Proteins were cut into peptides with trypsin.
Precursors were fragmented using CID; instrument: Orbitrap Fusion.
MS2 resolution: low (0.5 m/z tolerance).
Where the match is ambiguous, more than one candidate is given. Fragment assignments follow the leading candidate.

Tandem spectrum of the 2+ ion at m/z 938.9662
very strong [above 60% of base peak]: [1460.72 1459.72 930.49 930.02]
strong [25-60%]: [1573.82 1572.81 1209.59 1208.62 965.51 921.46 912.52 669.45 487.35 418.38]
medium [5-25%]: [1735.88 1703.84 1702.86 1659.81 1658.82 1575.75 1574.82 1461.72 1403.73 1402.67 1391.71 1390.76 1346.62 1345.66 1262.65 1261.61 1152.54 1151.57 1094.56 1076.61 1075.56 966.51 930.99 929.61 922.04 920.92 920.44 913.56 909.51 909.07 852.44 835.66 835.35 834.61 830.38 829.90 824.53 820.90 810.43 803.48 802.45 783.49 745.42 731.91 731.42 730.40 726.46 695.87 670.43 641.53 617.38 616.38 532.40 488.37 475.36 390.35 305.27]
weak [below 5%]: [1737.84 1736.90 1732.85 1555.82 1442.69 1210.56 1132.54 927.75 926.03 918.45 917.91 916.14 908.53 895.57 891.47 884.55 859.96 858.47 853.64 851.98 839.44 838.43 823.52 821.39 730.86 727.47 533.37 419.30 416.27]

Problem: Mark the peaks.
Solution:
a1	390.35
y3	416.27
b1	418.38
b1 isotope	419.30
b2	475.36
y4	487.35
y4 isotope	488.37
b3	532.40
b3 isotope	533.37
y5	616.38
y5 isotope	617.38
a4	641.53
b4	669.45
b4 isotope	670.43
b5	726.46
y14^2+	730.40
b12^2+	731.42
y6	745.42
b6	783.49
y7	802.45
y7 isotope	803.48
a7	884.55
b7	912.52
b7 isotope	913.56
p-H2O^2+	930.02
y8	965.51
y8 isotope	966.51
b8	1075.56
y9	1094.56
b9	1132.54
y10	1151.57
y10 isotope	1152.54
y11	1208.62
y11 isotope	1209.59
b10	1261.61
b10 isotope	1262.65
y12	1345.66
y12 isotope	1346.62
b11	1390.76
b11 isotope	1391.71
y13	1402.67
y13 isotope	1403.73
y14-NH3	1442.69
y14	1459.72
y14 isotope	1460.72
b14	1702.86
b14 isotope	1703.84

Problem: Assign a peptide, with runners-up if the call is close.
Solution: (itraq8)-IGGHGGEYGEEALQR
Confidence in the match: 0.99
Lower-ranked matches: nothing close

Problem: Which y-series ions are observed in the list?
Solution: y3, y4, y5, y6, y7, y8, y9, y10, y11, y12, y13 and y14.

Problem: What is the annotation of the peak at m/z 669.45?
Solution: The peak at m/z 669.45 is the ion b4, which here means the first 4 residues (IGGH), charge 1+.

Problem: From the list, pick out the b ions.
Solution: b1, b2, b3, b4, b5, b6, b7, b8, b9, b10, b11, b12 and b14.

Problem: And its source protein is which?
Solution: Hemoglobin subunit alpha-1/2 (Hba1, P01946), residues 18 to 32 (shared; other genes: 4).